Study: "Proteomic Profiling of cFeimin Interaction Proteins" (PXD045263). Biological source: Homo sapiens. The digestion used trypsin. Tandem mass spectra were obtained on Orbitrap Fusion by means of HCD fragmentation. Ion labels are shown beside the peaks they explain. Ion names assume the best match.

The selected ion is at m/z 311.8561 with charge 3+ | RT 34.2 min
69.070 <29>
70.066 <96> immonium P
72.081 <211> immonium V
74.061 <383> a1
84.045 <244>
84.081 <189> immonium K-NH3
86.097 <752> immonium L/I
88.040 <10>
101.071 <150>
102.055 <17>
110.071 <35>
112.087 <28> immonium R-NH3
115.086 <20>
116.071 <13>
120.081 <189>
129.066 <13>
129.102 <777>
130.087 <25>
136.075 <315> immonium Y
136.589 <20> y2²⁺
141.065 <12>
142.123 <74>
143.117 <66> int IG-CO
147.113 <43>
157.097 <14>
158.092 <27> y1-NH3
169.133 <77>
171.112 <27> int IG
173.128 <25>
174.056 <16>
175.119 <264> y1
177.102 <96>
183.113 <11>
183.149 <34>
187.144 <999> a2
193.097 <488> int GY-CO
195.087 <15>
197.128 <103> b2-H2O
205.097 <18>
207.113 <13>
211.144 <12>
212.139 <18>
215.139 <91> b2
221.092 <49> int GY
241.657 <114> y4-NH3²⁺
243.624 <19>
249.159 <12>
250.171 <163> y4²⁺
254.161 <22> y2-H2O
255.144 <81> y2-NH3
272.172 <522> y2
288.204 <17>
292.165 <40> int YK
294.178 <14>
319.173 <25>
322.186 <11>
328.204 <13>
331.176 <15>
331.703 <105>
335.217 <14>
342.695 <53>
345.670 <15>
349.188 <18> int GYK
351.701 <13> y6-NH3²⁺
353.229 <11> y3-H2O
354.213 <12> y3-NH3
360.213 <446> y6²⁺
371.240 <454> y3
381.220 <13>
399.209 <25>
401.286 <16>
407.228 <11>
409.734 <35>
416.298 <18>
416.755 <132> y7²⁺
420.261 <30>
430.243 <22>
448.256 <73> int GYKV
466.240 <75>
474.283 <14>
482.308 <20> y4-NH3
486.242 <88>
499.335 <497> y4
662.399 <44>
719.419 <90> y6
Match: TIGYKVPR [very high]
Mods: none
Molecular formula: C43H72N12O11
Theoretical neutral mass: 932.5444 Da
Precursor error: +2.3 ppm
Intensity explained: 72%
Backbone bonds with an ion: 6 of 7
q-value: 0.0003